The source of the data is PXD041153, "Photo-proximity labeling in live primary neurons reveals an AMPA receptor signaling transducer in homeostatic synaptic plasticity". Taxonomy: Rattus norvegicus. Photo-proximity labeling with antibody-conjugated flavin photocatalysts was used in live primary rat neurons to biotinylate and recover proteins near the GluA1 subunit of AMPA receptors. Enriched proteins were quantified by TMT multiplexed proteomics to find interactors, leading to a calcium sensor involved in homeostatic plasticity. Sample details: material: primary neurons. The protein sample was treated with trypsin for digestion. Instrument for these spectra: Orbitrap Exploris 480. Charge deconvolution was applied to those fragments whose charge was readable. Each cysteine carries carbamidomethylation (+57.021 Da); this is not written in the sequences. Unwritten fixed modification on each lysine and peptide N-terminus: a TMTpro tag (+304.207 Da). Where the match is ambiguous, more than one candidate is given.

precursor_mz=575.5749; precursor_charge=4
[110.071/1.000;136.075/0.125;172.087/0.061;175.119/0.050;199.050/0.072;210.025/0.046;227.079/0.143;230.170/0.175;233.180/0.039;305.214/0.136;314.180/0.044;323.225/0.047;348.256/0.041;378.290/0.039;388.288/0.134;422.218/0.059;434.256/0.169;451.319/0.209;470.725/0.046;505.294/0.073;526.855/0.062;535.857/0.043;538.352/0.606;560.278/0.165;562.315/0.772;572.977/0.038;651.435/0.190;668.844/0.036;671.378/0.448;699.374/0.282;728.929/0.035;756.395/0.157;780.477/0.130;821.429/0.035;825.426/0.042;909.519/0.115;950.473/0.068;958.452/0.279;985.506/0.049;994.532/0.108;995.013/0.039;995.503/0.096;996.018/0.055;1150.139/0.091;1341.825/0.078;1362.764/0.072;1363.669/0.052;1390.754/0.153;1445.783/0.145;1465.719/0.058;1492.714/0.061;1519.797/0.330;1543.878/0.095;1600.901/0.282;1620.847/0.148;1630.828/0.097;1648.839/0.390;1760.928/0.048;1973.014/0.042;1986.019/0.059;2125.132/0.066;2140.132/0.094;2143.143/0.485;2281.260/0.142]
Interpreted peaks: y1 (451.319), y2 (538.352), y3 (651.435), y4 (780.477), y5 (909.519), y6 (1341.825), y7(2+) (728.929), y8 (1543.878), y9 (1600.901), b1 (434.256), b2 (505.294), b3 (562.315), b4 (699.374), b5 (756.395), b6(2+) (422.218), b7 (958.452), b8 (1390.754), b9 (1519.797), b10 (1648.839), b7-18(2+) (470.725), b10-18 (1630.828), a4 (671.378), a8 (1362.764), a10 (1620.847), prec(2+) (1150.139), immonium H (110.071), cleaved tag (305.214)
Putative IDs:
1. EAGHGSDKEEISK, high
Modified residues: only the fixed ones | Mass error: +2.9 ppm | Explained intensity: 67% | Cleavages seen: 12 of 12 | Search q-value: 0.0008 | From protein: Plasma membrane calcium-transporting ATPase 4 (Atp2b4, Q64542) | Location: 1059-1071